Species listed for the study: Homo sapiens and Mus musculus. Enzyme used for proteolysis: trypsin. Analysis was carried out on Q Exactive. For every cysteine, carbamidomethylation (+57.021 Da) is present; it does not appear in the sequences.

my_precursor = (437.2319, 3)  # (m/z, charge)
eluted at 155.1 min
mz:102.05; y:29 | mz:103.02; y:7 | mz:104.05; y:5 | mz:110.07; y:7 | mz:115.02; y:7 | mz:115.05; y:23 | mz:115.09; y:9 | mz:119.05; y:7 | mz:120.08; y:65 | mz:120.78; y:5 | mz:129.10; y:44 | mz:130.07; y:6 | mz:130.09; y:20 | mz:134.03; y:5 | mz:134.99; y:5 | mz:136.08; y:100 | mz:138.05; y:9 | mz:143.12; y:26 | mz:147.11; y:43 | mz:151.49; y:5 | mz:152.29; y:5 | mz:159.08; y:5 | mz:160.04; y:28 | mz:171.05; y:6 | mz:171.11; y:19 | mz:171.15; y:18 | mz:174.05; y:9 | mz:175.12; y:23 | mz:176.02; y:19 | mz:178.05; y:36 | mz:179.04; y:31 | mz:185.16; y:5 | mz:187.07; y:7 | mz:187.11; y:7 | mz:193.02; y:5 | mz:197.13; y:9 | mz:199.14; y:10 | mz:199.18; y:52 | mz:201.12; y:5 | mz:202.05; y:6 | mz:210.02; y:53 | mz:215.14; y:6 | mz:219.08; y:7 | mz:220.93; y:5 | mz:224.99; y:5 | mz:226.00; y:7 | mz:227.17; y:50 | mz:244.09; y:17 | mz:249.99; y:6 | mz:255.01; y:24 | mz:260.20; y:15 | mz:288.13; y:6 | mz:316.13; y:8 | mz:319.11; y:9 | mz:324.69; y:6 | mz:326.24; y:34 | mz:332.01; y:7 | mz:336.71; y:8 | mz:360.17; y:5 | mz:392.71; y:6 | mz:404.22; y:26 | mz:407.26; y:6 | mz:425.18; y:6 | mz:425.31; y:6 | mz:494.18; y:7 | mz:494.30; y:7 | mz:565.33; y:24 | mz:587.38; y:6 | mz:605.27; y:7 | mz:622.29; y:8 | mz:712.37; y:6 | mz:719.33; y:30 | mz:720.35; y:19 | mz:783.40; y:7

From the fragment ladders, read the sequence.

A precursor at m/z 437.2319 with charge 3+ means a neutral mass of 1308.674 Da.

y ions: C-terminus first, starting mass water plus a proton (19.018):
y1 147.11: +128.09 = K
y2 260.20: +113.09 = L/I
y3 407.26: +147.06 = F
y4 494.30: +87.04 = S
y5 565.33: +71.03 = A
y6 712.37: +147.04 = M(+15.99)
y7 783.40: +71.03 = A
MH+ - last y ion: 526.28 = a gap, not read here

b ions read from the N-terminal end; the starting point is a proton (1.007):
b 115.05: +114.04 = perhaps N, or G + G
b 244.09: +129.04 = E

From b 244.09, y 783.40 and the neutral mass: 283.20 = a gap, not read here

Result: [114.04]E[283.20]AM[Oxidation]ASFLK, incomplete where a mass is shown. L = Leu or Ile.

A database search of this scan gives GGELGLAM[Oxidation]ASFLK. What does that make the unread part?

GG accounts for the 114.04 gap (calc. 114.043).
LGL accounts for the 283.20 gap (calc. 283.190).
Its calculated mass is 1308.675 Da, and the precursor gives 1308.674.

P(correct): 99%
Assignments: 147.11: y1, 260.20: y2, 407.26: y3, 494.30: y4, 565.33: y5, 712.37: y6, 783.40: y7, 115.05: b2, 244.09: b3, 129.10: y1-H2O, 130.09: y1-NH3, 102.05: immonium E, 104.05: immonium M, 120.08: immonium F